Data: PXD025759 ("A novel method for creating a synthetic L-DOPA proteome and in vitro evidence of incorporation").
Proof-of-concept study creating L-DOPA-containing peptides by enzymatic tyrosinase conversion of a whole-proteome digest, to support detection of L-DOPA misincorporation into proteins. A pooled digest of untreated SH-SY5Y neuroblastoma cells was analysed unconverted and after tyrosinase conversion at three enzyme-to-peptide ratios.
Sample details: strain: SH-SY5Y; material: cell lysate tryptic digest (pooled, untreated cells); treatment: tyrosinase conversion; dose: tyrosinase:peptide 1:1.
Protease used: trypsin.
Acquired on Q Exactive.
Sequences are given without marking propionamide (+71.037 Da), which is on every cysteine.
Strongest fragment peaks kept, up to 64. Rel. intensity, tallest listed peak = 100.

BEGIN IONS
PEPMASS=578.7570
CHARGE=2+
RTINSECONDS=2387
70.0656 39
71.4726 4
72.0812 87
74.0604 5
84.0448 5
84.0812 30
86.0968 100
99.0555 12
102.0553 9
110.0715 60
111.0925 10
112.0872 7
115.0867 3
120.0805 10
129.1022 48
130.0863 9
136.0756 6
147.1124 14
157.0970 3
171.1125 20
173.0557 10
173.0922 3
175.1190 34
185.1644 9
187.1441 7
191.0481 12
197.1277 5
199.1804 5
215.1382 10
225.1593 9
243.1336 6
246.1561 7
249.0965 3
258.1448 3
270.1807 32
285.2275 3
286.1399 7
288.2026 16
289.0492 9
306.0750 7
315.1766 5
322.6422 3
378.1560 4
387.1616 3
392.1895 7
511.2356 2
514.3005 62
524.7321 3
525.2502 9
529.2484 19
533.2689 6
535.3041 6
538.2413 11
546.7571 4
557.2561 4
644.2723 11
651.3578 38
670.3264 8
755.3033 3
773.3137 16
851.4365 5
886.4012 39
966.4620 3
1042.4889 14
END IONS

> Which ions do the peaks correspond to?
imm P at 70.0656 | imm E-H2O at 84.0448 | imm L/I at 86.0968 | imm E at 102.0553 | imm H at 110.0715 | imm R-NH3 at 112.0872 | y1 at 175.1190 | b1 at 191.0481 | y2 at 288.2026 | b2 at 306.0750 | y4 at 514.3005 | precursor-CH4SO++ at 546.7571 | y5 at 651.3578 | y7 at 851.4365 | y8 at 966.4620

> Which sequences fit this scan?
{"(+43.01)-M(+15.99)DAEHPELR": 0.90}

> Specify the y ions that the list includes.
y1, y2, y4, y5, y7 and y8.

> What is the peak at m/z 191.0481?
m/z 191.0481 is b1: the first residue (M), charge 1+.

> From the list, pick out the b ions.
b1 and b2.